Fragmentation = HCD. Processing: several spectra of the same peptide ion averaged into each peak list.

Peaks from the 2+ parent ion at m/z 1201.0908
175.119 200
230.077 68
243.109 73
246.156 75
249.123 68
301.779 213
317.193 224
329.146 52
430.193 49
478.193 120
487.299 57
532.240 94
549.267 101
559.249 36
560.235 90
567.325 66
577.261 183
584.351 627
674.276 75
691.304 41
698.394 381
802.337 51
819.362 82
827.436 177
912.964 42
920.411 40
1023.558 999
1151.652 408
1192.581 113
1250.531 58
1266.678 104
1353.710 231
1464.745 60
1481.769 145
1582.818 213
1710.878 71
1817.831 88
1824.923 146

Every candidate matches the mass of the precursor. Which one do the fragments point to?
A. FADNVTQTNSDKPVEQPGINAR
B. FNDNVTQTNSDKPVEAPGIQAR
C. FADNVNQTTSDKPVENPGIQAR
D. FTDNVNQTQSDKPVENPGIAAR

The answer is D, FTDNVNQTQSDKPVENPGIAAR.

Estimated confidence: 99%
Annotated peaks: 175.119 y1; 230.077 internal DN; 243.109 internal NQ; 246.156 y2; 249.123 b2; 317.193 y3; 329.146 internal DNV; 430.193 internal TDNV; 478.193 b4; 487.299 y5; 549.267 a5; 559.249 b5-18; 560.235 b5-17; 567.325 y6-17; 577.261 b5; 584.351 y6; 674.276 b6-17; 691.304 b6; 698.394 y7; 802.337 b7-17; 819.362 b7; 827.436 y8; 912.964 y17^2+; 920.411 b8; 1023.558 y10; 1151.652 y11; 1192.581 precursor-17^2+; 1250.531 b11; 1266.678 y12; 1353.710 y13; 1464.745 y14-17; 1481.769 y14; 1582.818 y15; 1710.878 y16; 1817.831 b16; 1824.923 y17